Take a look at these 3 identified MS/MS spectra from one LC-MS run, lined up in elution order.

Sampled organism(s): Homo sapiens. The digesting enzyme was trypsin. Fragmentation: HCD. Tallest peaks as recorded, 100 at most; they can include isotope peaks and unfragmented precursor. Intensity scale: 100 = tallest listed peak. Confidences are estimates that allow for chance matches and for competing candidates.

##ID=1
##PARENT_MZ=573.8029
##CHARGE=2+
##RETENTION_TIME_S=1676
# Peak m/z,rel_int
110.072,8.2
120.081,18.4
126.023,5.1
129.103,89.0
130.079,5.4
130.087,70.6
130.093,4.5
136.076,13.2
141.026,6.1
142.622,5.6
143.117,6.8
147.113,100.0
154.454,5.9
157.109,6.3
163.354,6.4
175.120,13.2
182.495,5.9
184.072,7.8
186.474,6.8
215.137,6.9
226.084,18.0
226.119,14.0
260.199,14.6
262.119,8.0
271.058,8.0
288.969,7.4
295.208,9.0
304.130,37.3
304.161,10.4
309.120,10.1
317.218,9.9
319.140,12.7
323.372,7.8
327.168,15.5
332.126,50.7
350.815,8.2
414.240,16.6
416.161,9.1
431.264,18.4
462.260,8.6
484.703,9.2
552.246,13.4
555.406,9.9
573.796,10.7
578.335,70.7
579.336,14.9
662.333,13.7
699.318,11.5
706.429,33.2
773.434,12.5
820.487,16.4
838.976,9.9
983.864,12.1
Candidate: [-17.0265]-QNTNKFNGIK (0.99)
Formula: C50H79N15O16 | Precursor mass error: +7.3 ppm | Species: Homo sapiens | Order not shown by the fragments: Q1-N2, T3-N4
Labelled peaks:
120.081  imm. F
129.103  y1-H2O
130.087  y1-NH3
147.113  y1
226.084  b2
260.199  y2
262.119  internal FN
309.120  b3-H2O
317.218  y3
319.140  internal FNG
414.240  y4-NH3
431.264  y4
552.246  b5-NH3
578.335  y5
579.336  y5 13C
699.318  b6-NH3
706.429  y6

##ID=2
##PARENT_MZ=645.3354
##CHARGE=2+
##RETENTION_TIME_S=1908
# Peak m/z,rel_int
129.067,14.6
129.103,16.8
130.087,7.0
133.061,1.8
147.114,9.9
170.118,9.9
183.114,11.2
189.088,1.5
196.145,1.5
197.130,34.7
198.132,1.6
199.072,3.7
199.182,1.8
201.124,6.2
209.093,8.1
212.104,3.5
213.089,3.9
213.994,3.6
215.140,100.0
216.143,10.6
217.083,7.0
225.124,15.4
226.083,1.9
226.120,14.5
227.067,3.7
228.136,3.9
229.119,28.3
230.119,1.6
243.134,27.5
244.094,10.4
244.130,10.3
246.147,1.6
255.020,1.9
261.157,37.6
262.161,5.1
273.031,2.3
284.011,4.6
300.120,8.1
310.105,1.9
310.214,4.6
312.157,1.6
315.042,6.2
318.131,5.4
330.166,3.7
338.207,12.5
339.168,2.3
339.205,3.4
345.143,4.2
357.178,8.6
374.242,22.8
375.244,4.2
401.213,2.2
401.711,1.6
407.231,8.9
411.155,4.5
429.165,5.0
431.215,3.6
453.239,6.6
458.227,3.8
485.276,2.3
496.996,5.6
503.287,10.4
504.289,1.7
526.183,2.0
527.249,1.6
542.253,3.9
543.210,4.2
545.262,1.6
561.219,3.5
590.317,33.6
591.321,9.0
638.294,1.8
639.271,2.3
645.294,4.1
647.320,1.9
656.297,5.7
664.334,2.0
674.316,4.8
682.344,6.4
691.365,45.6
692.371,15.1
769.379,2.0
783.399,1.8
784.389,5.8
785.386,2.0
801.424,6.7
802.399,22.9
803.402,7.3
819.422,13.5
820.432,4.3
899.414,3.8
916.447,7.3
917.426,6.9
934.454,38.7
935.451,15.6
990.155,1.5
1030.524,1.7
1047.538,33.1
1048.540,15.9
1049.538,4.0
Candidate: Q[+0.9840]ILDQTSEINK (0.99)
Formula: C54H92N14O22 | Precursor mass error: +4.0 ppm | Species: Homo sapiens | Order not shown by the fragments: Q1-I2
Labelled peaks:
129.103  y1-H2O
130.087  y1-NH3
147.114  y1
189.088  internal TS
199.072  internal SE-H2O
201.124  internal LD-CO
215.140  a2
216.143  a2 13C
217.083  internal SE
225.124  b2-H2O
228.136  internal IN
229.119  internal LD
243.134  b2
244.094  internal DQ
244.130  y2-NH3
261.157  y2
262.161  y2 13C
300.120  internal TSE-H2O
312.157  internal SEI-H2O
318.131  internal TSE
330.166  internal SEI
338.207  b3-H2O
345.143  internal DQT
357.178  internal LDQ
374.242  y3
375.244  y3 13C
401.213  y7-H2O++
401.711  y7-H2O++ 13C
431.215  internal TSEI
453.239  b4-H2O
458.227  internal LDQT
485.276  y4-H2O
503.287  y4
504.289  y4 13C
590.317  y5
591.321  y5 13C
682.344  b6-H2O
691.365  y6
692.371  y6 13C
769.379  b7-H2O
802.399  y7-NH3
803.402  y7-NH3 13C
819.422  y7
820.432  y7 13C
916.447  y8-H2O
917.426  y8-NH3
934.454  y8
935.451  y8 13C
1047.538  y9
1048.540  y9 13C
1049.538  y9 13C2

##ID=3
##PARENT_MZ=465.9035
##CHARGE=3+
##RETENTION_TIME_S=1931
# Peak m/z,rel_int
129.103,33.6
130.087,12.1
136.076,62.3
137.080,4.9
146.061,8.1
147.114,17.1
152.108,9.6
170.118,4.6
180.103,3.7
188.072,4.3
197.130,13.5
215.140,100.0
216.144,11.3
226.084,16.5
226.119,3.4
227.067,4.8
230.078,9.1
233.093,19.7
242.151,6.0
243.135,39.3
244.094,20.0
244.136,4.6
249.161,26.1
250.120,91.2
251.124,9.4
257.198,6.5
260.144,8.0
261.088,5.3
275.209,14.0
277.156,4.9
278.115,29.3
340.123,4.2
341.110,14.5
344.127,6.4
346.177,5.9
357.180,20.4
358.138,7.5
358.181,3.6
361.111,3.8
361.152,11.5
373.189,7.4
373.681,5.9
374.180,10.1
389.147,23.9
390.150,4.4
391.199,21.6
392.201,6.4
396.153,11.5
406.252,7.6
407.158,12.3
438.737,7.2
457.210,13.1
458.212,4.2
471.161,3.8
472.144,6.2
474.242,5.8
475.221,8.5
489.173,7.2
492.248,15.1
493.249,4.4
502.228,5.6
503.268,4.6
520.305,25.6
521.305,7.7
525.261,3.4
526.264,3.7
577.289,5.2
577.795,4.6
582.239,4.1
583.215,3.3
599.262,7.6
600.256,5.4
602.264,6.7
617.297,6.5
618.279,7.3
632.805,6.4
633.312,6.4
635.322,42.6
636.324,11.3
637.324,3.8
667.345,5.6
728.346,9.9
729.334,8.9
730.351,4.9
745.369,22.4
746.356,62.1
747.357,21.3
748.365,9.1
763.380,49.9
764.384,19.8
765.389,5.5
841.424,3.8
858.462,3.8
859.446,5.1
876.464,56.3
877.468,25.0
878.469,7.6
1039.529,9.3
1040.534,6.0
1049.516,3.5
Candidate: LENYIQDNMKK (0.99)
Formula: C60H98N16O20S | Precursor mass error: +1.6 ppm | Species: Homo sapiens | Order not shown by the fragments: L1-E2, D7-N8
Labelled peaks:
129.103  y1-H2O
130.087  y1-NH3
136.076  imm. Y
137.080  imm. Y 13C
147.114  y1
215.140  a2
216.144  a2 13C
226.084  internal EN-H2O
230.078  internal DN
242.151  internal IQ
243.135  b2
244.094  internal EN
244.136  b2 13C
249.161  internal YI-CO
250.120  internal NY-CO
251.124  internal NY-CO 13C
257.198  y2-H2O
260.144  internal MK
275.209  y2
277.156  internal YI
278.115  internal NY
357.180  b3
358.138  internal QDN
358.181  b3 13C
373.189  y6-H2O++
373.681  y6-NH3++
389.147  internal ENY-H2O
390.150  internal ENY-H2O 13C
391.199  internal NYI
392.201  internal NYI 13C
406.252  y3
407.158  internal ENY
438.737  y7++
502.228  b4-H2O
503.268  y4-NH3
577.289  y9++
577.795  y9++ 13C
632.805  y10-H2O++
633.312  y10-H2O++ 13C
635.322  y5
636.324  y5 13C
637.324  y5 13C2
745.369  y6-H2O
746.356  y6-NH3
747.357  y6-NH3 13C
748.365  y6-NH3 13C2
763.380  y6
764.384  y6 13C
765.389  y6 13C2
858.462  y7-H2O
859.446  y7-NH3
876.464  y7
877.468  y7 13C
878.469  y7 13C2
1039.529  y8
1040.534  y8 13C